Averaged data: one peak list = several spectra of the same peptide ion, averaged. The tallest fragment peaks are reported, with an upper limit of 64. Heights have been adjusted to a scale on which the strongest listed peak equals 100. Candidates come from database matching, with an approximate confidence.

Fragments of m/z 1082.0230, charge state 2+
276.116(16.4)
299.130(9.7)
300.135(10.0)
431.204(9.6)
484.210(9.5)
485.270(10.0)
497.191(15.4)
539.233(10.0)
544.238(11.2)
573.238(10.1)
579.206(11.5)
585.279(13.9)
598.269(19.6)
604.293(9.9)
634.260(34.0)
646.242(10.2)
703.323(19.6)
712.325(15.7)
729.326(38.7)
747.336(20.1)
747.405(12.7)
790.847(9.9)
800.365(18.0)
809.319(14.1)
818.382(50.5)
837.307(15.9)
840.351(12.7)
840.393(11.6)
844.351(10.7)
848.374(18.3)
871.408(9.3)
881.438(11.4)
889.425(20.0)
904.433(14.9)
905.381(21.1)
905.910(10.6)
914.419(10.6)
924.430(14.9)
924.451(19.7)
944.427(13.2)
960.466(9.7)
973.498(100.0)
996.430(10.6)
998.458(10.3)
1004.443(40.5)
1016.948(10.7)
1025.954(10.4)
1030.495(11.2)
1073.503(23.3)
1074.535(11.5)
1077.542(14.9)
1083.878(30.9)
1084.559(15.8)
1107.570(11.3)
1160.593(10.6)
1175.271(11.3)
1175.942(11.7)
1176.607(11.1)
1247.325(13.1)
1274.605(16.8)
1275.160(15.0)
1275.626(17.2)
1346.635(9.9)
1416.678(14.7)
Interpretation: SGTASETLAADWPETMQIVR - strong, 90%
Mods: none | Elemental formula: C92H147N25O33S | Theoretical neutral mass: 2162.0314 Da | Share of listed intensity explained: 41% | Bonds covered: 7 of 19 | Order not fixed by the main ion series: S1-T7, P13-E14, T15-R20
Marked peaks: 973.50 -> y8 | 818.38 -> b9 | 1004.44 -> b11 | 729.33 -> b8-H2O | 634.26 -> b7 | 1073.50 -> parent-NH3^2 | 747.34 -> b8 | 889.43 -> b10 | 800.37 -> b9-H2O | 1275.63 -> y10 isotope | 1274.61 -> y10 | 1416.68 -> y12 | 747.41 -> y6 | 299.13 -> b4-H2O | 431.20 -> internal-SETL | 871.41 -> b10-H2O

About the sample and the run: Sample source (organism): Zea mays. Note that fragmentation was by CID.